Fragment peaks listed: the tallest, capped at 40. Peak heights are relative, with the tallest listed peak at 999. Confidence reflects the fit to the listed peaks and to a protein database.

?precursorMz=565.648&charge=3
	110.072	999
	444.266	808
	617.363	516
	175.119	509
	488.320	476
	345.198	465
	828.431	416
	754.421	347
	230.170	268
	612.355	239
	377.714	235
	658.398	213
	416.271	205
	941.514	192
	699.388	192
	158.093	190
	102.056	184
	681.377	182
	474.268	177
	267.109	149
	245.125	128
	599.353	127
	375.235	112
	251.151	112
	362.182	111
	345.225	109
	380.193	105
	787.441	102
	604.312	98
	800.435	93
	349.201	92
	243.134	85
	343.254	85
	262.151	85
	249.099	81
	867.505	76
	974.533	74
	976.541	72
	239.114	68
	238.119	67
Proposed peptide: (tmt)-DVPASELHELLSR
Reliability: confident, 99%
Chemical formula: C71[13C]4H124N19[15N]O24
Theoretical neutral mass: 1693.9202 Da
Intensity explained: 89%
Backbone bonds with an ion: 11 of 12
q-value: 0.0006
Protein: Serine/threonine-protein phosphatase 2A 56 kDa regulatory subunit beta isoform (Ppp2r5b, Q6PD28)
Position in protein: 67-79
Precursor neutral mass: 1693.922 Da
Order taken from the database: P3-A4
Ion assignments: 175.119 is y1+, 262.151 is y2+, 375.235 is y3+, 488.320 is y4+, 617.363 is y5+, 754.421 is y6+, 377.714 is y6++, 867.505 is y7+, 345.198 is b1+, 444.266 is b2+, 612.355 is b4+, 699.388 is b5+, 828.431 is b6+, 941.514 is b7+, 604.312 is b9++, 158.093 is y1-NH3+, 245.125 is y2-NH3+, 599.353 is y5-H2O+, 681.377 is b5-H2O+, 416.271 is a2+, 800.435 is a6+, 239.114 is int(HE-CO), 243.134 is int(EL), 249.099 is int(HE-H2O), 251.151 is int(LH), 267.109 is int(HE), 362.182 is int(ELH-H2O), 380.193 is int(ELH), 102.056 is imm. E, 110.072 is imm. H, 230.170 is tag ion

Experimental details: Organism: Mus musculus. Sample conditions: strain: C57BL/6 background; material: tibialis anterior muscle; health: mixed: healthy and Duchenne muscular dystrophy models; time: 16 weeks of age; multiplexed genotypes: wild type, mdx, mdx52 (3 mice each); fraction: IEF fraction 52. The protein sample was treated with trypsin for digestion. The peptide ions were fragmented by HCD; the mass spectrometer was Q Exactive.